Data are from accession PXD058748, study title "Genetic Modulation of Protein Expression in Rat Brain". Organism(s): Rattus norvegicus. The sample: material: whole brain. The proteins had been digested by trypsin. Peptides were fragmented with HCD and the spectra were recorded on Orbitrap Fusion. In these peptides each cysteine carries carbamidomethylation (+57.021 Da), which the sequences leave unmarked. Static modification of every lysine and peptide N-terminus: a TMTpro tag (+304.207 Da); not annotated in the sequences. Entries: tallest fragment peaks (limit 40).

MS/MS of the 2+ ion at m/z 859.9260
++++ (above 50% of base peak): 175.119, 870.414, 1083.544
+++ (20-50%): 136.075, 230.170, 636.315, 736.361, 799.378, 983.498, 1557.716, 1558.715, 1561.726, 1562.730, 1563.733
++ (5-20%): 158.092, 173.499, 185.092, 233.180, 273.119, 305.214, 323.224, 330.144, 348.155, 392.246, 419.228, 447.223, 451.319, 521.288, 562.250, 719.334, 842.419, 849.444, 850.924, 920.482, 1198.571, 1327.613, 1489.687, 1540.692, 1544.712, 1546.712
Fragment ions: [(175.12, "y1 +R"), (736.36, "y6"), (849.44, "y7 +L"), (920.48, "y8 +A"), (1083.54, "y9 +Y"), (1198.57, "y10 +D"), (1327.61, "y11 +E"), (392.25, "b1 +S"), (521.29, "b2 +E"), (636.32, "b3 +D"), (799.38, "b4 +Y"), (870.41, "b5 +A"), (983.50, "b6 +L"), (158.09, "y1-NH3"), (273.12, "y2-NH3"), (719.33, "y6-NH3"), (842.42, "a5"), (850.92, "precursor-H2O++"), (185.09, "PS internal"), (330.14, "PSY-H2O internal"), (348.16, "PSY internal"), (447.22, "PSYV internal"), (562.25, "PSYVD internal"), (136.08, "imm(Y)"), (305.21, "intact tag")]
Peptide call: SEDYALPSYVDR (prob. 90%)
Modified residues: only the fixed ones
Formula: C70[13C]7H116N16[15N]2O26
Theoretical neutral mass: 1717.8484 Da
Share of listed intensity explained: 69%
Backbone bonds with an ion: 7 of 11
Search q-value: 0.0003
Protein match: Cytochrome c oxidase subunit 4 isoform 1, mitochondrial (Cox4i1, P10888)
Organism: Rattus norvegicus
Measured neutral mass: 1717.837 Da